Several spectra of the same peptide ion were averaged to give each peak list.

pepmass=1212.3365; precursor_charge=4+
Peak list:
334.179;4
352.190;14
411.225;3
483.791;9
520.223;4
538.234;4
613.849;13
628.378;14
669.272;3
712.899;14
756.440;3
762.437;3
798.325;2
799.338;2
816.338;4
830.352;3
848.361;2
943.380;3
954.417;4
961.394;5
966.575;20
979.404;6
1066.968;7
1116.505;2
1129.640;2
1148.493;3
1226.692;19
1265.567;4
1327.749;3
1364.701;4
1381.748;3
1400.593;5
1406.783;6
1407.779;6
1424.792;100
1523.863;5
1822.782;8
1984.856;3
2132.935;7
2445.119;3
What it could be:
- FMSTAMFYPC(cam)N(deam)YGYINHTLSLDGDPVDVLVPTPYPLQPGSVIR | 45%
- FMSTAMFYPC(cam)NYGYIN(deam)HTLSLDGDPVDVLVPTPYPLQPGSVIR | 45%
Protein match: Inorganic pyrophosphatase (ppa, P0A7A9) | Residues: 45-87 | Species: Escherichia coli
Peak labels for the first candidate:
| m/z | ion |
|---|---|
| 628.378 | y6+ |
| 756.440 | y7+ |
| 966.575 | y9+ |
| 483.791 | y9++ |
| 1129.640 | y10+ |
| 1226.692 | y11+ |
| 613.849 | y11++ |
| 1327.749 | y12+ |
| 1424.792 | y13+ |
| 712.899 | y13++ |
| 1523.863 | y14+ |
| 762.437 | y14++ |
| 538.234 | b5+ |
| 669.272 | b6+ |
| 816.338 | b7+ |
| 979.404 | b8+ |
| 1400.593 | b24++ |
| 1406.783 | y13-H2O+ |
| 520.223 | b5-H2O+ |
| 798.325 | b7-H2O+ |
| 961.394 | b8-H2O+ |
| 1148.493 | b19-NH3++ |
| 334.179 | int. GYI |
| 411.225 | int. PVDV |
| 799.338 | b7-H2O+ isotope |
| 1407.779 | y13-H2O+ isotope |

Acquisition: Taxon: Escherichia coli. The data were collected using HCD fragmentation.